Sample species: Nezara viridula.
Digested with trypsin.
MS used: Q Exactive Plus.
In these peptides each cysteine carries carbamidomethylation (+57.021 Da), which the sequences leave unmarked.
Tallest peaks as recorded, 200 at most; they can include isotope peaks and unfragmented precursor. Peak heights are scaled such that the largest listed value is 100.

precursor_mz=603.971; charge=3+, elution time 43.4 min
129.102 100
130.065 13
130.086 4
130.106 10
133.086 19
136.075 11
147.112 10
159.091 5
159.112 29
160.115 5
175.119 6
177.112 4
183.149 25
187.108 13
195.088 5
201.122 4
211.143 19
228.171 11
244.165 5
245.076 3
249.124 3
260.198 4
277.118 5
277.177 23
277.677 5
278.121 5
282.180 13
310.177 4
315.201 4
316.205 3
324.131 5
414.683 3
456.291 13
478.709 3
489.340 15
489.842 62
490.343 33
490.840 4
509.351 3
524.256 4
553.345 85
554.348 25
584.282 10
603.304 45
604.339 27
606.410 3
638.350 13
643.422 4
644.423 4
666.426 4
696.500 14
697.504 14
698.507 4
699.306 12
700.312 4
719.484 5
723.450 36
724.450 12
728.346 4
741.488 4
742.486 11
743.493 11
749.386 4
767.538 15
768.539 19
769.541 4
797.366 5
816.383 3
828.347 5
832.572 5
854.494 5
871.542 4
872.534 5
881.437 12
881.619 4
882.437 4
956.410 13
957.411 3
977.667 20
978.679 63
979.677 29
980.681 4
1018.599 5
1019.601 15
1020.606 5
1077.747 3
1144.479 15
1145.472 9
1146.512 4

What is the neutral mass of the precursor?
Evaluating 3 × (m/z − 1.00728) gives 1808.891 Da.

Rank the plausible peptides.
* AHDFLDEQMGLPPLAR 99%

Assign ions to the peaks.
175.119	y1
277.177	y5^2+
277.677	y5^2+ 13C
282.180	internal PLA
324.131	b3
414.683	b7^2+
456.291	y4
478.709	b8^2+
553.345	y5
554.348	y5 13C
584.282	b5
666.426	y6
699.306	b6
700.312	b6 13C
723.450	y7
724.450	y7 13C
828.347	b7
854.494	y8
956.410	b8
957.411	b8 13C
1144.479	b10
1145.472	b10 13C

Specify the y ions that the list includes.
y1, y4, y5, y6, y7 and y8.

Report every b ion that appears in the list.
b3, b5, b6, b7, b8 and b10.